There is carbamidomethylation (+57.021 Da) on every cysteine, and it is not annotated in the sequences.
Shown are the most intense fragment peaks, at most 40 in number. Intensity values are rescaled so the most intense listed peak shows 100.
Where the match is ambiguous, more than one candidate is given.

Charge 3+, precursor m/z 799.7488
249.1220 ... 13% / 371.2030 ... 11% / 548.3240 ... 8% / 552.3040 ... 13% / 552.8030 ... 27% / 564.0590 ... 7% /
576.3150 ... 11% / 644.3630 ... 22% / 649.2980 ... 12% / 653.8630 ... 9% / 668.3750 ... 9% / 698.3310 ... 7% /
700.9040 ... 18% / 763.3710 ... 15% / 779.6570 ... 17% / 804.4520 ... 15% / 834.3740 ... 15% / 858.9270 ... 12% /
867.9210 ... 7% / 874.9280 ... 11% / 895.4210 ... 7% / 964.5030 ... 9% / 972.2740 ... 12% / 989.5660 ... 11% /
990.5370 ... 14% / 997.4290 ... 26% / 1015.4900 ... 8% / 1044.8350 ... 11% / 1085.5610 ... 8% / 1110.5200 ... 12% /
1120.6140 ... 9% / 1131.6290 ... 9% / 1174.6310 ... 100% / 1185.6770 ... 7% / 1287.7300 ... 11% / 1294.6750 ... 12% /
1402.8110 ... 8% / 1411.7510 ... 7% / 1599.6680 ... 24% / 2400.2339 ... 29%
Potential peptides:
#1 (pyro)-QPPGKALEWLALIYWDDDKR (probable)
Modifications: cyclisation to pyroglutamate on the N-terminus | Molecular formula: C113H165N27O31 | Calculated mass: 2396.2165 Da | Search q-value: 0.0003 | Taxon: Homo sapiens
Peak assignments:
552.3040 → b_10^2
644.3630 → b_12^2
700.9040 → b_13^2
834.3740 → y_6
997.4290 → y_7
1085.5610 → b_10-H2O
1110.5200 → y_8
1174.6310 → b_11
1287.7300 → b_12

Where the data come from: The biological material was derived from Homo sapiens. Digestion: trypsin. MS used: maXis.